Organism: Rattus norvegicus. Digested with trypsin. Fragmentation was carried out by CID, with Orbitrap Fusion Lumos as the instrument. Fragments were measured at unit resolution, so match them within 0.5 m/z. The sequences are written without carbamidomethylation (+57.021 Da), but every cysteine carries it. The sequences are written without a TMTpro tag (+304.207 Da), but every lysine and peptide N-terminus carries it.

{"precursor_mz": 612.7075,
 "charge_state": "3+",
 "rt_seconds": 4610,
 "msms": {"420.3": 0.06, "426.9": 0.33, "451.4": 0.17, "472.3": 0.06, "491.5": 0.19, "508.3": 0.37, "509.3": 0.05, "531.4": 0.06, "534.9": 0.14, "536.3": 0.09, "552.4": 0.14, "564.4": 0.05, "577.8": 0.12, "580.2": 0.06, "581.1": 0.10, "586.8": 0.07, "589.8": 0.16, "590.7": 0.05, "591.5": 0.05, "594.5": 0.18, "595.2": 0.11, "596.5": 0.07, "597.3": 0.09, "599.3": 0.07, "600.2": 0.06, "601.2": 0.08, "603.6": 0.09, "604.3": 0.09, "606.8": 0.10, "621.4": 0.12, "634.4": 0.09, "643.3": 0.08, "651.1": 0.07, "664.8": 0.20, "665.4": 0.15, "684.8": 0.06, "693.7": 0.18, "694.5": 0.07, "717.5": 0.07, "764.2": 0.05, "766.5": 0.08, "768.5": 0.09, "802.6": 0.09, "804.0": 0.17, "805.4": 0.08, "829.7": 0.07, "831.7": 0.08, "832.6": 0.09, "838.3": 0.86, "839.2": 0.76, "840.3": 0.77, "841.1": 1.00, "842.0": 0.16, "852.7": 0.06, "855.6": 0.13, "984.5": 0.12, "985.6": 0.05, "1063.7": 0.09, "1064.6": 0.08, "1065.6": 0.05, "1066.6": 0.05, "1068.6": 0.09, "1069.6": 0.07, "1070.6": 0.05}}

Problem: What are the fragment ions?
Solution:
* 451.4 = y1
* 508.3 = y2
* 621.4 = y3
* 768.5 = y4
* 855.6 = y5
* 984.5 = y6
* 852.7 = b2
* 426.9 = b2++
* 491.5 = b3++
* 1068.6 = b4
* 534.9 = b4++
* 664.8 = b6++
* 693.7 = b7++
* 599.3 = b5-H2O++
* 606.8 = parent-H2O+++
* 509.3 = y2 13C
* 985.6 = y6 13C
* 1069.6 = b4 13C

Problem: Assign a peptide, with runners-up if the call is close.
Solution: KDESFLGK 0.99

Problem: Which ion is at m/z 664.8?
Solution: The peak at m/z 664.8 belongs to b6++, i.e. the first 6 residues (KDESFL), charge 2+.

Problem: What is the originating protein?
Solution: Parvin, beta (Parvb, A0A8I5Y6N4), residues 18 to 25; it is shared, with other genes numbering 1.